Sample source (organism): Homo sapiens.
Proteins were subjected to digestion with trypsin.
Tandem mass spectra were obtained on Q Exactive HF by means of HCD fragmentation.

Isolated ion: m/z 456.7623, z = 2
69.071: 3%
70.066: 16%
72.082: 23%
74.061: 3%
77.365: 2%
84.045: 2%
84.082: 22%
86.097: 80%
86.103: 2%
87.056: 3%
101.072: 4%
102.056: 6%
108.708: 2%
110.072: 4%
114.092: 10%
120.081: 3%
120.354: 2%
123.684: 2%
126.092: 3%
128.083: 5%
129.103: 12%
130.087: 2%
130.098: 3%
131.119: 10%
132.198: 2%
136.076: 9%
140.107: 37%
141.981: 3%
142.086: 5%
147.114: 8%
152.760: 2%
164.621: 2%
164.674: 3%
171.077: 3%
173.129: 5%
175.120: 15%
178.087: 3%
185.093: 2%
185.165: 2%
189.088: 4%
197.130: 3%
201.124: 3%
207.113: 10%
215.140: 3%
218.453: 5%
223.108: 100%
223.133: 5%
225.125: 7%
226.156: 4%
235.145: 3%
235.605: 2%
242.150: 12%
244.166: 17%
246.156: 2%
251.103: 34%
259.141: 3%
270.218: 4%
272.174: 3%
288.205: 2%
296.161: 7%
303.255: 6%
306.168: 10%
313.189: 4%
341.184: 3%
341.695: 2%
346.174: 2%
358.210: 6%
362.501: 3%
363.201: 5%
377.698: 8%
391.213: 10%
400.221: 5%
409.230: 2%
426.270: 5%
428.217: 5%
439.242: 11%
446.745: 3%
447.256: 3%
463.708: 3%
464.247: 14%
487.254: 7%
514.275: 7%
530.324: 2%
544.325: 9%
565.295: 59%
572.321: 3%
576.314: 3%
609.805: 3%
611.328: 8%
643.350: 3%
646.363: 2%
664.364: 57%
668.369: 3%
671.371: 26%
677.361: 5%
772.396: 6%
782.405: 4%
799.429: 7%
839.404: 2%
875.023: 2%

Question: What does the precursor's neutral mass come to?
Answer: M = (m/z − 1.00728) × 2 = 911.510 Da.

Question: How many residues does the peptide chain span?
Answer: Residue count: 7.

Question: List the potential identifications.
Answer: IQK[Propionyl]ENPK
Chance of being right: 90%
Other candidates: none

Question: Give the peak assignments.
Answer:
70.066,immonium P
84.045,immonium E-H2O
84.082,immonium K-NH3
86.097,immonium L/I
87.056,immonium N
101.072,immonium Q
102.056,immonium E
129.103,y1-H2O+
130.087,y1-NH3+
147.114,y1+
225.125,b2-NH3+
226.156,y2-H2O+
242.150,b2+
244.166,y2+
341.184,y3-NH3+
358.210,y3+
391.213,y6-H2O++
400.221,y6++
426.270,b3+
428.217,K[Propionyl]EN internal
487.254,y4+
671.371,y5+
782.405,y6-NH3+
799.429,y6+

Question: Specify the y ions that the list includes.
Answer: y1, y2, y3, y4, y5 and y6.